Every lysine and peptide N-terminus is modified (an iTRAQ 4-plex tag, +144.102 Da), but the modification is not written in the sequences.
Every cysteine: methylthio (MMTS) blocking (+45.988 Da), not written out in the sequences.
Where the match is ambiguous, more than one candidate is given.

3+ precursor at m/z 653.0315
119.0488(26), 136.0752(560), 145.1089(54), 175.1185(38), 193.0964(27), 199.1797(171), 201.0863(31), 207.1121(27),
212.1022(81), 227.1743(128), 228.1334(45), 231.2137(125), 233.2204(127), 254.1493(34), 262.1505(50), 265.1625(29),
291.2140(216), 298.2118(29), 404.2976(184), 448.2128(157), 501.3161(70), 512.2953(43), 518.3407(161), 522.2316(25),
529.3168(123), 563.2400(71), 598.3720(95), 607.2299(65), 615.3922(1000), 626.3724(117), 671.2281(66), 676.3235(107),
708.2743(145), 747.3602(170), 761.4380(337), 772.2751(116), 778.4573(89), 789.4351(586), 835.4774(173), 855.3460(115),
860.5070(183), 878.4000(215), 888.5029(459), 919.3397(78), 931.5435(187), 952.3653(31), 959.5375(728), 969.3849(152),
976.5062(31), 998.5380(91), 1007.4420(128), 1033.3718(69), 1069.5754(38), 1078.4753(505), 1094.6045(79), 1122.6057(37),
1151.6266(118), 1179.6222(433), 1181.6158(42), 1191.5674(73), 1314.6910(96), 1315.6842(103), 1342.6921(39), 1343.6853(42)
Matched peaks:
* 136.0752 = Imm-Y
* 145.1089 = cleaved tag
* 212.1022 = PN internal
* 228.1334 = NL internal
* 265.1625 = b3^2
* 291.2140 = y1
* 404.2976 = y2
* 501.3161 = y3-17
* 512.2953 = b3-17
* 518.3407 = y3
* 529.3168 = b3
* 598.3720 = y4-17
* 615.3922 = y4
* 626.3724 = b4
* 761.4380 = a5
* 778.4573 = y5
* 789.4351 = b5
* 835.4774 = y6
* 860.5070 = a6
* 888.5029 = b6
* 931.5435 = a7
* 959.5375 = b7
* 998.5380 = y7
* 1069.5754 = y8
* 1094.6045 = a8
* 1122.6057 = b8
* 1151.6266 = y9-17
* 1179.6222 = b9
* 1314.6910 = y10-17
* 1315.6842 = y10-17 isotope
* 1342.6921 = b10
* 1343.6853 = b10 isotope
Likeliest peptide: RVEPYVAYGYPNLK
Match confidence: confident
Precursor error: +0.7 ppm
Share of listed intensity explained: 68%
Bond coverage: 11 of 13
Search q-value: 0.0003
Precursor neutral mass: 1956.073 Da
Order not fixed by the main ion series: R1-E3

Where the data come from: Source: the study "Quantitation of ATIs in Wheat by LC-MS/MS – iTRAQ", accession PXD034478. Organisms in this study: Triticum aestivum and Triticum turgidum subsp. durum. Recorded for this sample: material: wholemeal flour (grain); extract: total extractable protein (50% 1-propanol, Tris-HCl, DTT), tryptic peptides; itraq mix: control cultivar (114, 116) and ATI-silenced line (115, 117). Peptides were produced with trypsin as the protease. Spectrometer: Q Exactive HF.